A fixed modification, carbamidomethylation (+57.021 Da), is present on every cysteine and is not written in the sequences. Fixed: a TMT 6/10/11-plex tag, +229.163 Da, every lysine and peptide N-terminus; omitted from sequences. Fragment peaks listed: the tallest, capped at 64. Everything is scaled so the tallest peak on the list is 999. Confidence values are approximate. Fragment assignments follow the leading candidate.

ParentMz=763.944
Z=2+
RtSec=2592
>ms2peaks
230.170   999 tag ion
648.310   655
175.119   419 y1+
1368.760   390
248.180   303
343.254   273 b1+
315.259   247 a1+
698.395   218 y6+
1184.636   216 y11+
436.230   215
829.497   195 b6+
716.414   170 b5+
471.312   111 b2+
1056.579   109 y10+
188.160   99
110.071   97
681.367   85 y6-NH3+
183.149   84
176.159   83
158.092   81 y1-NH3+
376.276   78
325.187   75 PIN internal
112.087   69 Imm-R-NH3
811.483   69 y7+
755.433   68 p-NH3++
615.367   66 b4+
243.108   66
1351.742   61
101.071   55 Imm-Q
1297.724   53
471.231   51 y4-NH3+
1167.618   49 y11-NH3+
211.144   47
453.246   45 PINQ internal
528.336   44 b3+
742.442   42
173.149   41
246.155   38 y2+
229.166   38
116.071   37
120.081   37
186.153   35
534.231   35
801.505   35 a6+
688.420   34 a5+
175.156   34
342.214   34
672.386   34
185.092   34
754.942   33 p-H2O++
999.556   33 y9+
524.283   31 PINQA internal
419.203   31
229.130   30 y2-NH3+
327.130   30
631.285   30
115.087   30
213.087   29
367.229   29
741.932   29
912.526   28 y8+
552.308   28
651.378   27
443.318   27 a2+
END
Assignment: IQGSTIPINQAR (confidence 0.99)
Molecular formula: C63[13C]4H116N19[15N]O20
Explained intensity: 58%
Bonds covered: 8 of 11
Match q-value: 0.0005
Measured neutral mass: 1525.873 Da
Order not fixed by the main ion series: P7-Q10

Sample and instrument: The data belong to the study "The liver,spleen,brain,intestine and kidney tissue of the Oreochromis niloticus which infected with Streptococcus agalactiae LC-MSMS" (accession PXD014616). The specimen is from Oreochromis niloticus niloticus. The sample: fraction: 10. Peptides were produced with trypsin as the protease. Data were collected with HCD fragmentation on Q Exactive.